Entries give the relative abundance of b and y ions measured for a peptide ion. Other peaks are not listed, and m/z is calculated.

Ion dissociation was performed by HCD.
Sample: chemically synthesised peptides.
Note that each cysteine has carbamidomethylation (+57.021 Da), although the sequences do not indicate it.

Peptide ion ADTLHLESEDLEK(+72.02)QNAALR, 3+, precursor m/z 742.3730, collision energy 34
  175.119 : 65 = y1+
  187.071 : 7 = b2+
  288.119 : 6 = b3+
  288.203 : 32 = y2+
  359.240 : 27 = y3+
  430.277 : 28 = y4+
  436.751 : 9 = y7++
  538.262 : 38 = b5+
  544.320 : 80 = y5+
  651.346 : 22 = b6+
  672.379 : 100 = y6+
  780.389 : 33 = b7+
  867.421 : 11 = b8+
  872.495 : 74 = y7+
  996.463 : 6 = b9+
  1001.537 : 45 = y8+
  1111.490 : 66 = b10+
  1224.574 : 20 = b11+
  1353.617 : 36 = b12+
  1553.733 : 7 = b13+

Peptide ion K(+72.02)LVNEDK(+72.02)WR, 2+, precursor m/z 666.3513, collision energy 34
  175.119 : 25 = y1+
  314.207 : 30 = b2+
  413.276 : 15 = b3+
  561.314 : 22 = y3+
  676.341 : 17 = y4+
  805.384 : 15 = y5+
  919.427 : 61 = y6+
  1018.495 : 100 = y7+
  1131.579 : 28 = y8+

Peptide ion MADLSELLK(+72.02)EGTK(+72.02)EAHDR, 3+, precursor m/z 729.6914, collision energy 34
  175.119 : 21 = y1+
  203.085 : 26 = b2+
  214.106 : 2 = y3++
  290.146 : 15 = y2+
  318.112 : 76 = b3+
  427.205 : 17 = y3+
  431.196 : 4 = b4+
  493.239 : 7 = y8++
  498.242 : 19 = y4+
  518.228 : 6 = b5+
  557.760 : 6 = y9++
  627.284 : 19 = y5+
  647.271 : 4 = b6+
  657.818 : 25 = y10++
  714.360 : 22 = y11++
  760.355 : 2 = b7+
  770.902 : 17 = y12++
  827.401 : 15 = y6+
  835.423 : 7 = y13++
  873.439 : 2 = b8+
  878.939 : 20 = y14++
  928.448 : 13 = y7+
  935.481 : 3 = y15++
  985.470 : 92 = y8+
  992.995 : 11 = y16++
  1028.513 : 5 = y17++
  1114.512 : 100 = y9+
  1314.628 : 67 = y10+
  1427.713 : 31 = y11+
  1540.797 : 9 = y12+

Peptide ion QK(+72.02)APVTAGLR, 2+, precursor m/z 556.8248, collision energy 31
  175.119 : 16 = y1+
  288.203 : 3 = y2+
  329.182 : 24 = b2+
  345.224 : 8 = y3+
  357.219 : 29 = y7++
  392.737 : 6 = y8++
  400.219 : 16 = b3+
  413.227 : 1 = b8++
  416.262 : 10 = y4+
  492.795 : 1 = y9++
  497.272 : 1 = b4+
  517.309 : 31 = y5+
  596.340 : 1 = b5+
  616.378 : 10 = y6+
  713.430 : 100 = y7+
  784.468 : 70 = y8+
  825.446 : 1 = b8+
  984.584 : 4 = y9+

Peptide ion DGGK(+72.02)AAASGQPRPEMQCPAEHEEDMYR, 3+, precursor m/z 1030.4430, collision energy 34
  173.056 : 11 = b2+
  175.119 : 61 = y1+
  230.077 : 17 = b3+
  338.182 : 9 = y2+
  430.193 : 57 = b4+
  469.223 : 83 = y3+
  490.201 : 10 = y7++
  501.230 : 38 = b5+
  572.267 : 17 = b6+
  584.250 : 18 = y4+
  638.767 : 15 = y10++
  713.292 : 20 = y5+
  842.335 : 21 = y6+
  979.394 : 45 = y7+
  1108.436 : 9 = y8+
  1168.571 : 9 = b12+
  1179.474 : 10 = y9+
  1253.540 : 100 = b23++
  1276.526 : 44 = y10+
  1653.765 : 8 = b16+

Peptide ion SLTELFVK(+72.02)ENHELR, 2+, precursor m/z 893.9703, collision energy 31
  175.119 : 66 = y1+
  201.123 : 100 = b2+
  288.203 : 35 = y2+
  302.171 : 20 = b3+
  417.246 : 15 = y3+
  431.214 : 41 = b4+
  544.298 : 25 = b5+
  554.305 : 19 = y4+
  617.322 : 3 = b10++
  622.325 : 13 = y9++
  668.347 : 19 = y5+
  678.867 : 23 = y10++
  691.366 : 5 = b6+
  743.388 : 4 = y11++
  793.912 : 8 = y12++
  797.390 : 37 = y6+
  850.454 : 8 = y13++
  997.506 : 67 = y7+
  1096.575 : 59 = y8+
  1119.593 : 1 = b9+
  1243.643 : 66 = y9+
  1356.727 : 20 = y10+
  1485.770 : 7 = y11+
  1499.738 : 2 = b12+
  1586.817 : 10 = y12+
  1612.822 : 1 = b13+

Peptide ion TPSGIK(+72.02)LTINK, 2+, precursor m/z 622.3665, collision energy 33
  147.113 : 35 = y1+
  199.108 : 51 = b2+
  261.156 : 72 = y2+
  286.140 : 17 = b3+
  328.684 : 3 = b6++
  343.161 : 23 = b4+
  374.240 : 25 = y3+
  385.226 : 4 = b7++
  394.747 : 5 = y6++
  435.750 : 4 = b8++
  451.289 : 5 = y7++
  456.245 : 12 = b5+
  475.287 : 42 = y4+
  523.316 : 4 = y9++
  571.843 : 90 = y10++
  588.372 : 39 = y5+
  656.361 : 15 = b6+
  769.445 : 19 = b7+
  788.488 : 72 = y6+
  870.493 : 6 = b8+
  901.572 : 16 = y7+
  958.593 : 55 = y8+
  1045.625 : 100 = y9+
  1142.678 : 11 = y10+

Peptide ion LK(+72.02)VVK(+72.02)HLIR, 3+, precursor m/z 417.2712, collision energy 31
  175.119 : 73 = y1+
  269.677 : 9 = y4++
  288.203 : 42 = y2+
  314.207 : 47 = b2+
  369.735 : 70 = y5++
  401.287 : 48 = y3+
  413.276 : 21 = b3+
  419.269 : 54 = y6++
  425.263 : 7 = b6++
  468.803 : 100 = y7++
  481.805 : 2 = b7++
  512.344 : 13 = b4+
  538.346 : 88 = y4+
  538.347 : 88 = b8++
  568.861 : 98 = y8++
  712.460 : 2 = b5+
  738.462 : 56 = y5+
  837.531 : 43 = y6+
  936.599 : 6 = y7+

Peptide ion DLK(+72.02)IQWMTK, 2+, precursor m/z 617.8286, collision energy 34
  147.113 : 27 = y1+
  229.118 : 21 = b2+
  248.160 : 41 = y2+
  379.201 : 33 = y3+
  429.234 : 89 = b3+
  503.773 : 9 = y7++
  565.280 : 53 = y4+
  693.339 : 50 = y5+
  806.423 : 100 = y6+
  1006.539 : 54 = y7+